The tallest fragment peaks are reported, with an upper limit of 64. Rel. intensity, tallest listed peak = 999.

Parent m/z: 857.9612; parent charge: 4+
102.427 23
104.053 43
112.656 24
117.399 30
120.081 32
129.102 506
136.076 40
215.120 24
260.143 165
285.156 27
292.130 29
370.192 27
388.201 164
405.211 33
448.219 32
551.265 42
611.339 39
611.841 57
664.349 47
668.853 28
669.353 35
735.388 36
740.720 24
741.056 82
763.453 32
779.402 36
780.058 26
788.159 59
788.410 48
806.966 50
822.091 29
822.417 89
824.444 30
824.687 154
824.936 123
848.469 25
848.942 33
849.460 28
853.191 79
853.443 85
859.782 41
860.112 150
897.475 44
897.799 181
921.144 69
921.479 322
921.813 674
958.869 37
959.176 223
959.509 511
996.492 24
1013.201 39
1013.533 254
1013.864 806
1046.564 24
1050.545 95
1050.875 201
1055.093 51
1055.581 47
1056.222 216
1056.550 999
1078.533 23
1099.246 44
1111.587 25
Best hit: MTDRRIVITGIGVISPLGNDLASTWEAMKAGR (0.60)
Neutral mass: 3427.816 Da
Labelled peaks: 104.053 immonium M; 763.453 b14^2+; 806.966 b15^2+; 853.443 precursor-H2O^4+; 1046.564 b20-NH3^2+; 1055.093 b20^2+; 1078.533 y21-NH3^2+
Likely interfering peptide: MKQYLALLEDVLSNGAGREDRTGTGTIGVFGR, charge 4, m/z 856.95; its peaks: 260.143 b2; 388.201 b3; 551.265 b4; 664.349 b5; 735.388 b6; 848.469 b7

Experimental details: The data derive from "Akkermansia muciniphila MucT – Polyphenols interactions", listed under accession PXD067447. Taxon: Akkermansia muciniphila ATCC BAA-835. Experimental condition: strain: MucT (ATCC BAA-835); material: cells; medium: basal medium; treatment: vehicle control; time: 21 h. Proteolysis: trypsin. Acquisition: HCD on Orbitrap Exploris 480.